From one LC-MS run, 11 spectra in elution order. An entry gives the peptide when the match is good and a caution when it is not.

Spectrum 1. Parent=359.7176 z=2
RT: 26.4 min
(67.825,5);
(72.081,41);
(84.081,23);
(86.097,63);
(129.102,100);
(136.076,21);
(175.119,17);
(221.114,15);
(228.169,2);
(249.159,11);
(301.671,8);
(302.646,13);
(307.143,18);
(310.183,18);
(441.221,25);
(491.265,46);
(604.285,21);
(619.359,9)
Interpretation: no confident match

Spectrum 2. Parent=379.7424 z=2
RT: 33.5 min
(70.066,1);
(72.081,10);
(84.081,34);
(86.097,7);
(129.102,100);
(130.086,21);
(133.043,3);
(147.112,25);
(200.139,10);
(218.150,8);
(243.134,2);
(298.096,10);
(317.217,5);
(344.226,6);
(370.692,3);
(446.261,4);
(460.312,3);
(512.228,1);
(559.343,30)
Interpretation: AKLEVAK, near certain, 98%
Precursor mass error: +0.6 ppm
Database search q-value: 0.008
Stretches of unproven order: none
Identified fragments: 72.081 V immonium; 84.081 K-NH3 immonium; 86.097 L/I immonium; 129.102 y1-H2O; 130.086 y1-NH3; 147.112 y1; 200.139 b2; 218.150 y2; 243.134 internal LE; 317.217 y3; 344.226 y6^2; 446.261 y4; 559.343 y5

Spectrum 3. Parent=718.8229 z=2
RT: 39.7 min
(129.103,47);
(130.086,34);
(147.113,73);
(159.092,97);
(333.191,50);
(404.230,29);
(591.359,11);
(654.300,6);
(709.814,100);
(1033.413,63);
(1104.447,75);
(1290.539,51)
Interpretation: ETGGGRESGSDAWK, very likely, 90%
Precursor mass error: -1.1 ppm
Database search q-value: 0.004
Stretches of unproven order: T2-D11
Identified fragments: 129.103 y1-H2O; 130.086 y1-NH3; 147.113 y1; 159.092 W immonium; 333.191 y2; 404.230 y3; 654.300 y13^2; 709.814 prec-H2O^2; 1033.413 b11; 1104.447 b12; 1290.539 b13

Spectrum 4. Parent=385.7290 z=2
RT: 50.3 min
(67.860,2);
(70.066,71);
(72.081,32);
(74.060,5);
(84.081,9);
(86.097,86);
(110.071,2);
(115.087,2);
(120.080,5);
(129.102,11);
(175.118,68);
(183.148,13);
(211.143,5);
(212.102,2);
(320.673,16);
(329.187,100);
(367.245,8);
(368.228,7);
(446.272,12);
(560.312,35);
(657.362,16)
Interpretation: LPNGTIR, likely, 75%
Identified fragments: 70.066 P immonium; 74.060 T immonium; 86.097 L/I immonium; 175.118 y1; 183.148 a2; 211.143 b2; 212.102 internal PN; 320.673 y6-NH3^2; 329.187 y6^2; 446.272 y4; 560.312 y5; 657.362 y6

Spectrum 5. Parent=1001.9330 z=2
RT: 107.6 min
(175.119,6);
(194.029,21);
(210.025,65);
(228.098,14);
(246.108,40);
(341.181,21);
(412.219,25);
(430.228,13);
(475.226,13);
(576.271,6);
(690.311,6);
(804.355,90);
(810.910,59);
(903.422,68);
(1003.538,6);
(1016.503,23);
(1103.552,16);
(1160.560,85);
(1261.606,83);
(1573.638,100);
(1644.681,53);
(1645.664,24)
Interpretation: not identified

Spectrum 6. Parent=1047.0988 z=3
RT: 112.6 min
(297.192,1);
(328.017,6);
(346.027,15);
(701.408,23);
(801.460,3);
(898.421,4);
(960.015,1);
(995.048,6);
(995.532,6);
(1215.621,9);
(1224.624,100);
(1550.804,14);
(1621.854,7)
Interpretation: none found

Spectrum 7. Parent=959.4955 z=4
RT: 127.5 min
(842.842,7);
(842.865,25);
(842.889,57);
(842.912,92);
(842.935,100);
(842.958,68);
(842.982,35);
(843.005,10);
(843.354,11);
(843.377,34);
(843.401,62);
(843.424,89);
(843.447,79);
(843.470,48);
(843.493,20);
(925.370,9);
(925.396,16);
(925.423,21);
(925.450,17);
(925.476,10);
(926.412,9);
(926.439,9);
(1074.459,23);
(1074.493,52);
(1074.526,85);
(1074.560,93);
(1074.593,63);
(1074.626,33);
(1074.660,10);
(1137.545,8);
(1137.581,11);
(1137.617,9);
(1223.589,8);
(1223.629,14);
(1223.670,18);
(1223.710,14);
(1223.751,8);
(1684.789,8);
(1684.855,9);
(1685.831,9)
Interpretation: not identified

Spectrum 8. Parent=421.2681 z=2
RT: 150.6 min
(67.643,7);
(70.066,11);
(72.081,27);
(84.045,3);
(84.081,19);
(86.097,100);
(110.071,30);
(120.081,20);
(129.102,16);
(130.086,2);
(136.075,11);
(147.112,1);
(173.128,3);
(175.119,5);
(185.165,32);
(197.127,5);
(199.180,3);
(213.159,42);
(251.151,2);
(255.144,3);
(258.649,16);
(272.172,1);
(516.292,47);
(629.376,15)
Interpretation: VLLPFPR, toss-up, 60%
Identified fragments: 70.066 P immonium; 72.081 V immonium; 86.097 L/I immonium; 120.081 F immonium; 175.119 y1; 185.165 a2; 213.159 b2; 255.144 y2-NH3; 258.649 y4^2; 272.172 y2; 516.292 y4; 629.376 y5

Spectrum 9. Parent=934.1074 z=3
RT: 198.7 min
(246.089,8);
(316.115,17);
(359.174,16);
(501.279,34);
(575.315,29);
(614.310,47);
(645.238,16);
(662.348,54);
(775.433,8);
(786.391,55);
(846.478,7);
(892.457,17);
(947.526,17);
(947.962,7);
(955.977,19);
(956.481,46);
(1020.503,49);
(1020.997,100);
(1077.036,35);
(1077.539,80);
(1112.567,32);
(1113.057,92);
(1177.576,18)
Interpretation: unidentified

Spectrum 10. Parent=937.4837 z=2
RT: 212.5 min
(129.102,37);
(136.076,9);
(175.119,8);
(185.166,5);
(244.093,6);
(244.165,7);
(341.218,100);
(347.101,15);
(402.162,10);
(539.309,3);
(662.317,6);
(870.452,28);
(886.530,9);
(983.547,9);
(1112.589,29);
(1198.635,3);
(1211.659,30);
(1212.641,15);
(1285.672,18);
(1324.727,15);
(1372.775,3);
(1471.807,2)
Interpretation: not identified

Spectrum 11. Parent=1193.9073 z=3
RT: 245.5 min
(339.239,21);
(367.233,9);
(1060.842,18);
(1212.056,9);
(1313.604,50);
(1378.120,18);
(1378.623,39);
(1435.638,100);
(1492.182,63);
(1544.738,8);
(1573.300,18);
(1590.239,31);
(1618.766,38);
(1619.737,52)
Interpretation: MVIGPVIDEGFYYDIAYERPFTPEDMAAIEK, toss-up, 60%
Identified fragments: 367.233 internal VIGP; 1313.604 y22^2; 1378.120 y23^2; 1378.623 y23^2 13C; 1435.638 y24^2; 1492.182 y25^2; 1590.239 y27^2

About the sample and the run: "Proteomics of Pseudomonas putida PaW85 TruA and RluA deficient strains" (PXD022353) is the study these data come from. Biological source: Pseudomonas putida KT2440. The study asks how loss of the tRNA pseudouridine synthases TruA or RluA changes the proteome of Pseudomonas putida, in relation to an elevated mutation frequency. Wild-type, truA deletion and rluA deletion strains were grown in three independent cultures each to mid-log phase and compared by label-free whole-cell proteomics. Recorded for this sample: strain: PaW85 (KT2440 isogenic); material: whole cells; genotype: wild type; medium: M9 glucose + casamino acids; time: mid-log phase. Proteins were digested with trypsin. The instrument in this experiment was LTQ Orbitrap XL.